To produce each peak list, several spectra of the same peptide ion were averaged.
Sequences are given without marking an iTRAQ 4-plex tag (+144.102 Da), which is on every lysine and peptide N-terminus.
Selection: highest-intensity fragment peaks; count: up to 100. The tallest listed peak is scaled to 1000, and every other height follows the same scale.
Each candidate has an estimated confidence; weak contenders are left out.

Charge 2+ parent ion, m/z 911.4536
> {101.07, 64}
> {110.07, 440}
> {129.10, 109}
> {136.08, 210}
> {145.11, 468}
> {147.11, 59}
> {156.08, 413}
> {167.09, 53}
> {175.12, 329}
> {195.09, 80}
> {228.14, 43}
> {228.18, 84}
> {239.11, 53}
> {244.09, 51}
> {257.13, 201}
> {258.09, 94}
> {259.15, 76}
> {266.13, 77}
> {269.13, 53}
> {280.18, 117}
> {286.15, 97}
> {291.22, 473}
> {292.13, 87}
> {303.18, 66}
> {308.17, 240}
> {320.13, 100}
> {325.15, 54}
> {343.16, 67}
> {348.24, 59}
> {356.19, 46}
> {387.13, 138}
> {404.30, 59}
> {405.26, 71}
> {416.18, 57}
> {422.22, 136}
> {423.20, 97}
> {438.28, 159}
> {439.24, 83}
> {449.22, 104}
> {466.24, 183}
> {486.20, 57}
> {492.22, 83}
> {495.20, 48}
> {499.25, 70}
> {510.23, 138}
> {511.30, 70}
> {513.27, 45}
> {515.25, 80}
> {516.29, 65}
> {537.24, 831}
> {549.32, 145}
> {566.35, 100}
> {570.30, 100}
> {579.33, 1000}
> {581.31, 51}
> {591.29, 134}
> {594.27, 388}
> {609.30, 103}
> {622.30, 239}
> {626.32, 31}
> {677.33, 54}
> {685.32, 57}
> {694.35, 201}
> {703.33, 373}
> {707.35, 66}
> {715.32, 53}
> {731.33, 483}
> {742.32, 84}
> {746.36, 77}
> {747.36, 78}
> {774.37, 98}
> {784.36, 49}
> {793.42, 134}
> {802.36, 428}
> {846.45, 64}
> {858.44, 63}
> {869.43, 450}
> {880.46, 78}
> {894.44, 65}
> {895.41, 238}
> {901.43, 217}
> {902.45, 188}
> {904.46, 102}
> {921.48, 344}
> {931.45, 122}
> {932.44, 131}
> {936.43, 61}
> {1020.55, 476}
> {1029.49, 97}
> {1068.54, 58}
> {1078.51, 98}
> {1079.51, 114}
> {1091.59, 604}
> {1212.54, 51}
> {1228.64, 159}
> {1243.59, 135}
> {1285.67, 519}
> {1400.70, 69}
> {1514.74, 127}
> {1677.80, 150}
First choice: YNDGHAVQVDIYQR
Confidence: 0.99
PTMs: only the fixed ones
Bond coverage: 13 of 13
Residues whose order the peaks leave open: none
What each peak is: 101.07 (immonium Q); 110.07 (immonium H); 136.08 (immonium Y); 145.11 (intact tag); 167.09 (int. GH-CO); 175.12 (y1); 195.09 (int. GH); 228.14 (int. VQ); 266.13 (int. GHA); 280.18 (a1); 286.15 (y2-NH3); 292.13 (int. YQ); 303.18 (y2); 308.17 (b1); 343.16 (int. QVD); 422.22 (b2); 449.22 (y3-NH3); 466.24 (y3); 515.25 (b8^2); 537.24 (b3); 579.33 (y4); 594.27 (b4); 622.30 (b10^2); 677.33 (y5-NH3); 694.35 (y5); 703.33 (a5); 731.33 (b5); 774.37 (a6); 784.36 (b6-H2O); 793.42 (y6); 802.36 (b6); 901.43 (b7); 902.45 (precursor-H2O^2); 904.46 (y7-NH3); 921.48 (y7); 1020.55 (y8); 1029.49 (b8); 1091.59 (y9); 1228.64 (y10); 1243.59 (b10); 1285.67 (y11); 1400.70 (y12); 1514.74 (y13)

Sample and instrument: The sample was taken from Plasmodium falciparum. The fragmentation method was HCD.